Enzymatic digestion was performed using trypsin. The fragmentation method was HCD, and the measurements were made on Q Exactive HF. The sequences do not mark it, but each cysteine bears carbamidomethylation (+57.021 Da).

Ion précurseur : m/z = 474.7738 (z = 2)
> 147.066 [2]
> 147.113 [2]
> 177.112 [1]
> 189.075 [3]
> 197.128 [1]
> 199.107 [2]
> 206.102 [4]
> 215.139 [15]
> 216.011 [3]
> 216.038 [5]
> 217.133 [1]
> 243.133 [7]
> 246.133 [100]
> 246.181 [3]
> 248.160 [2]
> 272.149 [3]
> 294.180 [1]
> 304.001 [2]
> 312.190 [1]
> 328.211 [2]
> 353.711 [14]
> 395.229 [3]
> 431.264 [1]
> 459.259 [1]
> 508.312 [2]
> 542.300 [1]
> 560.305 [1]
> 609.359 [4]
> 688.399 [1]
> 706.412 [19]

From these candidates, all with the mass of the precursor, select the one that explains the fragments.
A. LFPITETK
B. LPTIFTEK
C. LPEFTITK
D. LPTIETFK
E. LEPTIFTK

E. b and y ions that find a matching peak: 3 for A, 2 for B, 3 for C, 4 for D and 8 for E.

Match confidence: confident
Fragment matches:
y(1)	147.113
y(2)	248.160
y(3)	395.229
y(4)	508.312
y(5)	609.359
y(6)	706.412
y(6)^2+	353.711
b(2)	243.133
y(6)-18	688.399
a(2)	215.139
a(3)	312.190
int. PTIF	459.259
int. PTIFT	560.305